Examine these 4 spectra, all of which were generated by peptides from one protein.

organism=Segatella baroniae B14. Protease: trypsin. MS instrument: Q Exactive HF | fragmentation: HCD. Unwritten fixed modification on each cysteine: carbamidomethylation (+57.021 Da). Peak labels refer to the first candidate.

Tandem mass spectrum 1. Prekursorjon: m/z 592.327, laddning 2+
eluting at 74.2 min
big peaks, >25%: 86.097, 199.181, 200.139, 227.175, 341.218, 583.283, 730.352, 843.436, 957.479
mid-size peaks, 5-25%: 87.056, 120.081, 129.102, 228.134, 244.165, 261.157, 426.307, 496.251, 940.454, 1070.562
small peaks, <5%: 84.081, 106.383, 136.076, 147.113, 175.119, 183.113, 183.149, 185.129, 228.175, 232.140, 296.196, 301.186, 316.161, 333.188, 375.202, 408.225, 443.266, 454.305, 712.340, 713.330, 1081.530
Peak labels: 175.119 (y1 +R); 232.140 (y2 +G); 333.188 (y3 +T); 496.251 (y4 +Y); 583.283 (y5 +S); 730.352 (y6 +F); 843.436 (y7 +I); 957.479 (y8 +N); 1070.562 (y9 +L); 227.175 (b2 +LL); 341.218 (b3 +N); 454.305 (b4 +I); 316.161 (y3-NH3); 712.340 (y6-H2O); 713.330 (y6-NH3); 940.454 (y8-NH3); 199.181 (a2); 426.307 (a4); 200.139 (internal LN-CO); 228.134 (internal LN); 261.157 (internal IF); 375.202 (internal NIF); 86.097 (immonium L/I); 87.056 (immonium N); 120.081 (immonium F); 136.076 (immonium Y)
Suggested sequence: LLNIFSYTGR, probability 0.99

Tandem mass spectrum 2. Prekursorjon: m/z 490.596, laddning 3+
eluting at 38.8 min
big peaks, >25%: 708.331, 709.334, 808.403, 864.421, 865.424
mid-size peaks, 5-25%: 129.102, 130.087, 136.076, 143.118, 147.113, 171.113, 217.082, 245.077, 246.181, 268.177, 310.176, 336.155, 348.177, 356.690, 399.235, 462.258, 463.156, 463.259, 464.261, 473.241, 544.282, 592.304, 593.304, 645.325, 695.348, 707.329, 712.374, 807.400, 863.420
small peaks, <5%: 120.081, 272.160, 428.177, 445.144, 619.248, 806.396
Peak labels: 147.113 (y1 +K); 310.176 (y2 +Y); 473.241 (y3 +Y); 544.282 (y4 +A); 645.325 (y5 +T); 712.374 (b6); 356.690 (b6(2+)); 129.102 (y1-H2O); 130.087 (y1-NH3); 268.177 (b2-NH3); 695.348 (b6-NH3); 348.177 (b6-NH3(2+)); 336.155 (internal TAY); 428.177 (internal PTND); 136.076 (immonium Y)
Suggested sequence: KRPTNDITAYYK, probability 0.99

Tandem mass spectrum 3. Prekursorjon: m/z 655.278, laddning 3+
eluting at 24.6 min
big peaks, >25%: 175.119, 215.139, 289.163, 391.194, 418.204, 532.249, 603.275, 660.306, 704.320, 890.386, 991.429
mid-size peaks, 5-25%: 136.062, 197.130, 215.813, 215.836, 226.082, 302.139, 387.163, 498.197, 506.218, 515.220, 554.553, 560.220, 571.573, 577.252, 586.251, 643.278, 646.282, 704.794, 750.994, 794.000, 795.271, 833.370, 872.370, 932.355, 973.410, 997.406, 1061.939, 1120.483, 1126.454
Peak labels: 175.119 (y1 +R); 391.194 (y3 +SE); 506.218 (y4 +D); 603.275 (y5 +P); 302.139 (y5(2+)); 704.320 (y6 +T); 833.370 (y7 +E); 890.386 (y8 +G); 991.429 (y9 +T); 1120.483 (y10 +E); 387.163 (b4); 515.220 (b5 +Q); 973.410 (b9); 586.251 (y5-NH3); 872.370 (y8-H2O); 498.197 (b5-NH3)
Suggested sequence: NGNTQNSQETGETPDSER, probability 0.99

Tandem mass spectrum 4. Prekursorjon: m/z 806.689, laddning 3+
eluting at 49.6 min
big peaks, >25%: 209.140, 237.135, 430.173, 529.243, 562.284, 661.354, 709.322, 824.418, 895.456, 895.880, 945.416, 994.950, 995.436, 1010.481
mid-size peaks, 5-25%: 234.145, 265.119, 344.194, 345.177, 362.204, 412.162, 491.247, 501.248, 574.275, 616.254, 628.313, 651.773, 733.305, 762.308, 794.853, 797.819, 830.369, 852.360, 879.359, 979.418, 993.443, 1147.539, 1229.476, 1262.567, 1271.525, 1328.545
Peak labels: 234.145 (y2 +SK); 362.204 (y3 +Q); 491.247 (y4 +E); 562.284 (y5 +A); 661.354 (y6 +V); 824.418 (y7 +Y); 895.456 (y8 +A); 1010.481 (y9 +D); 1147.539 (y10 +H); 574.275 (y10(2+)); 1262.567 (y11 +D); 794.853 (y13(2+) +YY); 852.360 (y14(2+) +D); 895.880 (y15(2+) +S); 945.416 (y16(2+) +V); 994.950 (y17(2+) +V); 709.322 (y18(3+) +H); 430.173 (b3 +YEH); 529.243 (b4 +V); 628.313 (b5 +V); 830.369 (b7 +SD); 993.443 (b8 +Y); 1271.525 (b10 +YD); 762.308 (b12(2+) +HD); 879.359 (b14(2+) +AY); 344.194 (y3-H2O); 345.177 (y3-NH3); 412.162 (b3-H2O); 265.119 (a2); 501.248 (a4); 209.140 (internal HV-CO); 237.135 (internal HV)
Suggested sequence: YEHVVSDYYDHDAYVAEQSK, probability 0.99

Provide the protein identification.
Outer membrane protein beta-barrel domain-containing protein (PBR_0800, D8E0H5).

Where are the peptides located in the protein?
LLNIFSYTGR (338-347), KRPTNDITAYYK (348-359), NGNTQNSQETGETPDSER (378-395), YEHVVSDYYDHDAYVAEQSK (481-500).

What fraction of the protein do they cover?
The covered part amounts to 60 of 767 residues (8%).